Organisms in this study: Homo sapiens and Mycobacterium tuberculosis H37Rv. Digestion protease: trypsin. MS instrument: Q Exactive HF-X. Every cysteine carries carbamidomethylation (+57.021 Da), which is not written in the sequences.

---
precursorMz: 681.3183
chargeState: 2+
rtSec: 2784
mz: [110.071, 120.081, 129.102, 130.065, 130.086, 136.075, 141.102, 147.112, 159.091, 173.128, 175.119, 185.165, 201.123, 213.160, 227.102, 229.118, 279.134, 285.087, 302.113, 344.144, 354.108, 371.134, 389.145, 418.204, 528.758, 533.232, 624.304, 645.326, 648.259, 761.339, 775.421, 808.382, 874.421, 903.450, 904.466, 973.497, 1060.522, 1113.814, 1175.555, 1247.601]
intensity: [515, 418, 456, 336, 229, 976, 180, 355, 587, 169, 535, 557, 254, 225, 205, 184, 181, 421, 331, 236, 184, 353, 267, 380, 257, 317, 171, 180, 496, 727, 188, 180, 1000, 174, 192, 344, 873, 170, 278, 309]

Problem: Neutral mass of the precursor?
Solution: Subtract 1.00728 from the m/z and multiply the result by 2: 1360.622 Da.

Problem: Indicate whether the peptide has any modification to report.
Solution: No modification to report.

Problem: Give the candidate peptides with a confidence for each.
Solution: WDSVLLDDQDR [0.99]

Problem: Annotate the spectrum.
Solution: 159.091 immonium W, 175.119 y1, 185.165 internal VL-CO, 201.123 internal LD-CO, 213.160 internal VL, 229.118 internal LD, 302.113 b2, 344.144 internal LDD, 371.134 b3-H2O, 389.145 b3, 418.204 y3, 533.232 y4, 648.259 y5, 761.339 y6, 874.421 y7, 973.497 y8, 1060.522 y9, 1175.555 y10

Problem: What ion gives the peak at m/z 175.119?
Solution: The annotation at m/z 175.119 is y1, which stands for the last residue (R), charge 1+.

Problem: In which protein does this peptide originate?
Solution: dTDP-4-dehydrorhamnose 3,5-epimerase (rmlC, P9WH11, Mycobacterium tuberculosis), residues 98 to 108.

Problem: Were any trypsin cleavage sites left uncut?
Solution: No site was missed.